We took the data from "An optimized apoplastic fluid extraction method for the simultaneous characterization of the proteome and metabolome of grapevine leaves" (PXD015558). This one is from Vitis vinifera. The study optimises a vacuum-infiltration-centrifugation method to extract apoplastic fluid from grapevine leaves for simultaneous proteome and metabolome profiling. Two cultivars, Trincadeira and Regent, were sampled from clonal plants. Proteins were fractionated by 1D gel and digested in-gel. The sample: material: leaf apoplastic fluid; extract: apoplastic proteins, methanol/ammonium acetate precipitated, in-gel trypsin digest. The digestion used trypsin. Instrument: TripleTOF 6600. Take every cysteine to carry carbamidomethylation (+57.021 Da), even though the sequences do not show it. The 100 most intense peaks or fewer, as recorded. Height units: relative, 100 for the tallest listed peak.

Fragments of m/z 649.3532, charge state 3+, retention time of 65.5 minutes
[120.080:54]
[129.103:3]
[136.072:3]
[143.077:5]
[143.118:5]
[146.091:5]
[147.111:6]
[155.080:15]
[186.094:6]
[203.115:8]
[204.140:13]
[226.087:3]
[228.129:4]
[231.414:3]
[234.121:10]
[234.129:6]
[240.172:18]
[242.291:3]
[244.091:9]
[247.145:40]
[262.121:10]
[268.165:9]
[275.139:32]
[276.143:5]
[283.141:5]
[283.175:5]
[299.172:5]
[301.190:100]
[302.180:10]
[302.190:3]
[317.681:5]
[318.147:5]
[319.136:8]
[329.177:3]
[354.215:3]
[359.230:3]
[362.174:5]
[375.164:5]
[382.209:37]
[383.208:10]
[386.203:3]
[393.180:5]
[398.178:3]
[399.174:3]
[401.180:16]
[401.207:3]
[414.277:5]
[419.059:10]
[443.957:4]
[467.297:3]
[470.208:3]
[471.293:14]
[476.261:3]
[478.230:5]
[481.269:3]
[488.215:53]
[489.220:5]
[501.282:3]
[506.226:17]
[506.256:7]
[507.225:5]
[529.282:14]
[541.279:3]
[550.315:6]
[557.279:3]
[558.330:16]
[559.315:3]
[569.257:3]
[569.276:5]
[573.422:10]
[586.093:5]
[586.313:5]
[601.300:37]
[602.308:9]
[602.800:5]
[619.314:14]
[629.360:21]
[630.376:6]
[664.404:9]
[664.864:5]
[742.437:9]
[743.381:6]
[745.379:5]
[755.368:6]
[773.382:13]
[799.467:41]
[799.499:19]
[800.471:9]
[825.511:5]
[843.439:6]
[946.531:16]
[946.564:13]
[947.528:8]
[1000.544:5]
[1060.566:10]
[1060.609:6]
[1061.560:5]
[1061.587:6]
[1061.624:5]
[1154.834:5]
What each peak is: 147.111 [y1+], 204.140 [y2+], 301.190 [y3+], 414.277 [y4+], 471.293 [y5+], 558.330 [y6+], 629.360 [y7+], 742.437 [y8+], 799.467 [y9+], 946.531 [y10+], 1060.566 [y11+], 275.139 [b2+], 362.174 [b3+], 506.226 [b5+], 619.314 [b6+], 773.382 [b8+], 1000.544 [b10+], 129.103 [y1-H2O+], 283.175 [y3-H2O+], 541.279 [y6-NH3+], 401.180 [b4-H2O+], 488.215 [b5-H2O+], 601.300 [b6-H2O+], 755.368 [b8-H2O+], 247.145 [a2+], 478.230 [a5+], 745.379 [a8+], 155.080 [int. PG], 234.121 [int. NF-CO], 262.121 [int. NF], 268.165 [int. IPG], 319.136 [int. NFG], 329.177 [int. GLAS], 382.209 [int. PGIN], 529.282 [int. PGINF], 120.080 [immonium F], 276.143 [b2+ isotope], 302.190 [y3+ isotope], 383.208 [int. PGIN isotope], 489.220 [b5-H2O+ isotope], 507.225 [b5+ isotope], 602.308 [b6-H2O+ isotope], 800.471 [y9+ isotope], 947.528 [y10+ isotope], 1061.560 [y11+ isotope], 1061.587 [y11+ isotope]
Top hit: [+26.0157]-TFSGSIPGINFGLASGLPGK
Reliability: 0.90
Mods: an acetaldehyde adduct on the N-terminus
Calculated monoisotopic mass: 1945.0309 Da
Bonds covered: 16 of 19
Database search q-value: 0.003
Neutral mass: 1945.038 Da